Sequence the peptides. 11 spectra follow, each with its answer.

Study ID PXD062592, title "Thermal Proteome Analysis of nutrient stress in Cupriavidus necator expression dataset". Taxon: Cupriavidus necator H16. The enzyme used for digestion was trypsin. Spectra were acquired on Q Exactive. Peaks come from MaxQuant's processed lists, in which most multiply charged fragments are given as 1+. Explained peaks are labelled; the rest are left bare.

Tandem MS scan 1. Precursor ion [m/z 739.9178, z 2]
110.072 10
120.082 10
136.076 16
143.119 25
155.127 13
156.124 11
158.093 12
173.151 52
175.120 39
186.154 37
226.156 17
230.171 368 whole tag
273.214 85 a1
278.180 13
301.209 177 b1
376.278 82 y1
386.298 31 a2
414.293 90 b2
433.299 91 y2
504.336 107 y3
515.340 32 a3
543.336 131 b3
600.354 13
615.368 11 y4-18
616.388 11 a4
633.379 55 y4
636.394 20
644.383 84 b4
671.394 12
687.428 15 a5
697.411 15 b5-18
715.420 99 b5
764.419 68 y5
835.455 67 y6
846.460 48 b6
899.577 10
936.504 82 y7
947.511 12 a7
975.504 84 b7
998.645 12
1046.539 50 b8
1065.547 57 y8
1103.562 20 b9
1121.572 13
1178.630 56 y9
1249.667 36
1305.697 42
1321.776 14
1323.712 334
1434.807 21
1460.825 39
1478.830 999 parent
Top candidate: [+229.1629]-ALETAMEAGK[+229.1629] [99%]
Molecular formula: C58[13C]8H113N13[15N]2O20S | Calculated monoisotopic mass: 1477.8216 Da | From protein: Lon protease (lon, Q0KBK2) | Neutral mass: 1477.821 Da

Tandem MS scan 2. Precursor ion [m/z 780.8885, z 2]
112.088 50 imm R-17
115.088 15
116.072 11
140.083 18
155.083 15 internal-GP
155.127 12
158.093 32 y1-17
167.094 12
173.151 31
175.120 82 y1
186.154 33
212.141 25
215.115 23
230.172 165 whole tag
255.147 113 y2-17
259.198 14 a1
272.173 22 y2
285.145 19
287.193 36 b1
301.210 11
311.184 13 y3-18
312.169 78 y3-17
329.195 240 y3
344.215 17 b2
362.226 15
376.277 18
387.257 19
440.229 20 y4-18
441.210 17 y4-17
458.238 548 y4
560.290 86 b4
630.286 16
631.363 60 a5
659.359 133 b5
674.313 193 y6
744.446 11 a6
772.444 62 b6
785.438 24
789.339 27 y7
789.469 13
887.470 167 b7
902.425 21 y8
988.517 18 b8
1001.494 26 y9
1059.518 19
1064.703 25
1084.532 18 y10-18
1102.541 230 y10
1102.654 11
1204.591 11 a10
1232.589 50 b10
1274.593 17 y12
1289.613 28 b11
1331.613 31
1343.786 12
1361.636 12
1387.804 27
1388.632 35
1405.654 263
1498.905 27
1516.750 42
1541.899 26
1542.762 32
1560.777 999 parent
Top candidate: [+229.1629]-GGDTVIDTDEGPR [99%]
Molecular formula: C61[13C]4H106N17[15N]O26 | Calculated monoisotopic mass: 1559.7630 Da | From protein: Acetyl-CoA C-acyltransferase (H16_A0170, Q0KF99) | Neutral mass: 1559.762 Da

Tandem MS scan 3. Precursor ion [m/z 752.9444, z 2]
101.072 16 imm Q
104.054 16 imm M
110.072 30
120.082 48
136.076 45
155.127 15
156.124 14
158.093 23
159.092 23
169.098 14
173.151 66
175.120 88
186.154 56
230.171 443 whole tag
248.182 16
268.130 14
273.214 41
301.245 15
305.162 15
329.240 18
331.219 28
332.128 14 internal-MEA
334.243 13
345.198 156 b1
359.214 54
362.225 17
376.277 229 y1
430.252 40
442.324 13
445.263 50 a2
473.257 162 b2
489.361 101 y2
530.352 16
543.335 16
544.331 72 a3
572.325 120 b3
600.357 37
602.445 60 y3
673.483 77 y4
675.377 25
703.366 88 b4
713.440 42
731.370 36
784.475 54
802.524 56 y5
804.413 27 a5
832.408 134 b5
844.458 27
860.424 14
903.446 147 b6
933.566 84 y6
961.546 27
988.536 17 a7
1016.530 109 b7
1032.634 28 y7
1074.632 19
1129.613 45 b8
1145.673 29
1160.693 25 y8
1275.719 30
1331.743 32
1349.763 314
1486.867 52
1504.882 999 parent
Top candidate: [+229.1629]-DQVMEALLK[+229.1629] [99%]
Molecular formula: C61[13C]8H119N13[15N]2O19S | Calculated monoisotopic mass: 1503.8736 Da | From protein: Trigger factor (tig, Q0KBK5) | Neutral mass: 1503.874 Da

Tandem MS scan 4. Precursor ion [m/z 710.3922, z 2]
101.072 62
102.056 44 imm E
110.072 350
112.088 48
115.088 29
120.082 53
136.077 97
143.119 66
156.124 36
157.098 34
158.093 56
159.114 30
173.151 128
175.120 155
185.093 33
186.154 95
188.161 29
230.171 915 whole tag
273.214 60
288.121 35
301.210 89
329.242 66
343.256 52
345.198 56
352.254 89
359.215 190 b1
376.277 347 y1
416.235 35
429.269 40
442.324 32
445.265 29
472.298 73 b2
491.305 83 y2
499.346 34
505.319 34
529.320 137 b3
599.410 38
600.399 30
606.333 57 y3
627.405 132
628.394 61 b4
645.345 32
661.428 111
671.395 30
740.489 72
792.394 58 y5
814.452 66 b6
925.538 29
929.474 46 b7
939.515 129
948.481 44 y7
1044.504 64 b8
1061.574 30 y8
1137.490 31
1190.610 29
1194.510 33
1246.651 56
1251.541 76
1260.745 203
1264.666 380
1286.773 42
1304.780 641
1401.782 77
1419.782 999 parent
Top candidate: [+229.1629]-ELGVADDDK[+229.1629] [99%]
Molecular formula: C55[13C]8H104N12[15N]2O22 | Calculated monoisotopic mass: 1418.7659 Da | From protein: Beta-ketoadipyl-CoA thiolase (pcaF, Q0K4S3) | Neutral mass: 1418.770 Da

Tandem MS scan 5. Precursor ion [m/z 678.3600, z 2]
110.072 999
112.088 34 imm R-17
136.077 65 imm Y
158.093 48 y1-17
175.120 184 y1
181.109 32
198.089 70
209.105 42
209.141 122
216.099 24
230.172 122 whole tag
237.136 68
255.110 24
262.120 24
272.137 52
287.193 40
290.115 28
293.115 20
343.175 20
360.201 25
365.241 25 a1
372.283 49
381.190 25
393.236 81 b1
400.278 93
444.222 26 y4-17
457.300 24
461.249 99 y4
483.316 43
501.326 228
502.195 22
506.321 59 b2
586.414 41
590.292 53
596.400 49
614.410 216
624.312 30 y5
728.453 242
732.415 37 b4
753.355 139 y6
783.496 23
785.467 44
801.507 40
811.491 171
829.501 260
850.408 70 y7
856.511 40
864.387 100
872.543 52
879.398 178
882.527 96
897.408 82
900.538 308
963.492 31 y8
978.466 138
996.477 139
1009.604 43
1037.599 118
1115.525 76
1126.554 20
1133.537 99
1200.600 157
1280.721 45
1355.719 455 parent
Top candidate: [+229.1629]-YLPEYNATR [90%]
Molecular formula: C59[13C]4H95N14[15N]O18 | Calculated monoisotopic mass: 1354.7084 Da | From protein: Uroporphyrinogen decarboxylase (hemE, Q0K5N1) | Neutral mass: 1354.705 Da

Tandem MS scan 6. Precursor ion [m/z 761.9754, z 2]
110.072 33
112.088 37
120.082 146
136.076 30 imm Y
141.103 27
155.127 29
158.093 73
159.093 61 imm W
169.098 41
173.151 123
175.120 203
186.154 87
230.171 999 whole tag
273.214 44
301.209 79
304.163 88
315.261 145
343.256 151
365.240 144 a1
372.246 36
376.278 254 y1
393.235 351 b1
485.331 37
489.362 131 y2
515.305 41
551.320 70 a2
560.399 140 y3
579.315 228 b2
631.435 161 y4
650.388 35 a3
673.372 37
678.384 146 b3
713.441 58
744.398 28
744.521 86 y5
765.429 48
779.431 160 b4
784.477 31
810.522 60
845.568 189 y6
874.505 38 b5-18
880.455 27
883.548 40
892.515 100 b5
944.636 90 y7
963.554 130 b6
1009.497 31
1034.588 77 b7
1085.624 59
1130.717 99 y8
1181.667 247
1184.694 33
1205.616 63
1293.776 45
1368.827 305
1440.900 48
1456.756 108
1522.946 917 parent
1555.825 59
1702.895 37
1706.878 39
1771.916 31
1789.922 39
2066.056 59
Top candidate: [+229.1629]-YWVTLAALK[+229.1629] [99%]
Molecular formula: C69[13C]8H121N13[15N]2O16 | Calculated monoisotopic mass: 1521.9325 Da | From protein: Pyruvate dehydrogenase E1 component (pdhA, Q59097) | Neutral mass: 1521.936 Da

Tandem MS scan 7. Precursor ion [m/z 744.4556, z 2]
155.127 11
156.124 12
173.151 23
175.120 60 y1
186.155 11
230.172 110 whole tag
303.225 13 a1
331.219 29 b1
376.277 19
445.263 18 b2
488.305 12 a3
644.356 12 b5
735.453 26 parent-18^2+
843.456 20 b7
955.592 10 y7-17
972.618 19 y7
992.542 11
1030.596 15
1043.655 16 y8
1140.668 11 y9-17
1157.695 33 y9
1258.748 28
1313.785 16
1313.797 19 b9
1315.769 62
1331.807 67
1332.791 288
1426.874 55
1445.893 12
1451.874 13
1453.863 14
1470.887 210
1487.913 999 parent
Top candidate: [+229.1629]-TNAGAAQLK[+229.1629]R [90%]
Molecular formula: C58[13C]8H116N18[15N]2O18 | Calculated monoisotopic mass: 1486.8986 Da | From protein: 3-methyl-2-oxobutanoate hydroxymethyltransferase (panB, Q0K762) | Neutral mass: 1486.897 Da

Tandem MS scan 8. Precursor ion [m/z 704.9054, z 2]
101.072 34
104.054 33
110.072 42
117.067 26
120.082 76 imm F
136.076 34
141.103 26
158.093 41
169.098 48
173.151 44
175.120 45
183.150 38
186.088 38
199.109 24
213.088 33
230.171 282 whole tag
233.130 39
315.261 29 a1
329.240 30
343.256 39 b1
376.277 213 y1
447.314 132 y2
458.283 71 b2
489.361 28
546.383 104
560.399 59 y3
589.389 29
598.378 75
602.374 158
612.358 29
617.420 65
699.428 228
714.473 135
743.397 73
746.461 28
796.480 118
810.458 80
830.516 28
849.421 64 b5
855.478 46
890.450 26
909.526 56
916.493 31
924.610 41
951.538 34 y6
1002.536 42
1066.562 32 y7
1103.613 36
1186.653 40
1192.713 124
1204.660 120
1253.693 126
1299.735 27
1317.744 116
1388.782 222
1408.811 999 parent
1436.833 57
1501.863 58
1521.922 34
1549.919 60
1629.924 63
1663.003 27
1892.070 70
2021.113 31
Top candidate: [+229.1629]-IDFEDIAK[+229.1629] [90%]
Molecular formula: C59[13C]8H107N11[15N]2O19 | Calculated monoisotopic mass: 1407.8015 Da | From protein: Membrane protein insertase YidC (yidC, Q0K5C1) | Neutral mass: 1407.796 Da

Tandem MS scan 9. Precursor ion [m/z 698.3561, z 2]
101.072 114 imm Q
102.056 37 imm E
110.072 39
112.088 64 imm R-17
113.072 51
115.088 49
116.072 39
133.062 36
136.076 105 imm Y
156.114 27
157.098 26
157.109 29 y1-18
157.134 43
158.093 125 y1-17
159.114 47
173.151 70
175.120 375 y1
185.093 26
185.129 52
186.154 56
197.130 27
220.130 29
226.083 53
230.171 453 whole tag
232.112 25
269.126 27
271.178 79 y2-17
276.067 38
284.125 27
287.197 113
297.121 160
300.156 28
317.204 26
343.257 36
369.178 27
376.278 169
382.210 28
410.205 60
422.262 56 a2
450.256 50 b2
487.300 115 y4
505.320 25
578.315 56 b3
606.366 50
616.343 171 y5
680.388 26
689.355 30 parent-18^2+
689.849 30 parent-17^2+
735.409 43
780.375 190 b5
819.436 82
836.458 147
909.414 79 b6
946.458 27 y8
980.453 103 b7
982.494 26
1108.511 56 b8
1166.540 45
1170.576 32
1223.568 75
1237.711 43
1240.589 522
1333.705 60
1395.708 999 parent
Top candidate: [+229.1629]-GYQSDEAQLR [99%]
Molecular formula: C56[13C]4H95N16[15N]O21 | Calculated monoisotopic mass: 1394.6993 Da | From protein: ATPase (H16_A2322, Q0K9A3) | Neutral mass: 1394.698 Da

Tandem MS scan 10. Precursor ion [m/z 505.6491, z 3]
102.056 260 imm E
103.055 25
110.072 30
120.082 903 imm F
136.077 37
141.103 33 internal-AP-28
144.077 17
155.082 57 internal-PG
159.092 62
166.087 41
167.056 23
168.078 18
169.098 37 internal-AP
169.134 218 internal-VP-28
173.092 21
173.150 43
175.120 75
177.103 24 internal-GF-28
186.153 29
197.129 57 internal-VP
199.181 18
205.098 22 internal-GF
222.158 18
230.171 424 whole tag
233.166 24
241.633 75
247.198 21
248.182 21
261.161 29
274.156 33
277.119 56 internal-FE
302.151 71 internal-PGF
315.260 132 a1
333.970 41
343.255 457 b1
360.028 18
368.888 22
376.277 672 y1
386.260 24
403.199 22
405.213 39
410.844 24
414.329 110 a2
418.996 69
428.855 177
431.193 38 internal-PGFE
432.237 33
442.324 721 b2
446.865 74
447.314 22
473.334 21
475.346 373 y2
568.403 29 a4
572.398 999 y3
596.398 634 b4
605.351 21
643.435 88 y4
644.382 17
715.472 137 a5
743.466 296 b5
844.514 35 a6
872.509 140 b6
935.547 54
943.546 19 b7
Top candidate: [+229.1629]-LVPGFEAPVK[+229.1629] [99%]
Molecular formula: C67[13C]8H121N13[15N]2O17 | Calculated monoisotopic mass: 1513.9274 Da | From protein: Glutamine synthetase (glnA1, Q0K990) | Neutral mass: 1513.925 Da

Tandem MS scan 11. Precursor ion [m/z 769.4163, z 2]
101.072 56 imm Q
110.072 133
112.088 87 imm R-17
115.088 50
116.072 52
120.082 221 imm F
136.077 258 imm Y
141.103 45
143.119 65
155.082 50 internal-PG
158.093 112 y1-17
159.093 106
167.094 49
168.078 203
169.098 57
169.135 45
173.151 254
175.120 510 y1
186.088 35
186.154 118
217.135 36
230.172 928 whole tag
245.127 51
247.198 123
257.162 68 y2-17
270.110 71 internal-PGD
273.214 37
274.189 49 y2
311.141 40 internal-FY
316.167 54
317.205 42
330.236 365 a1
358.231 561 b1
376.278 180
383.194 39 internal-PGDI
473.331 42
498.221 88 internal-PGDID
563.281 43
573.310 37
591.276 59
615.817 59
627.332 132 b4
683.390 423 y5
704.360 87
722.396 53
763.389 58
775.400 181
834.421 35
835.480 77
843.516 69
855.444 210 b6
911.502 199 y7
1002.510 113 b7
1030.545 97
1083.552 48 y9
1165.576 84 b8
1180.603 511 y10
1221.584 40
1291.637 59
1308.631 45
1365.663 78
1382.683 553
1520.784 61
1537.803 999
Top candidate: [+229.1629]-QPGDIDFYVVR [99%]
Molecular formula: C68[13C]4H109N16[15N]O20 | Calculated monoisotopic mass: 1536.8139 Da | From protein: D-malate dehydrogenase (decarboxylating) (leuB1, Q0KEE4) | Neutral mass: 1536.818 Da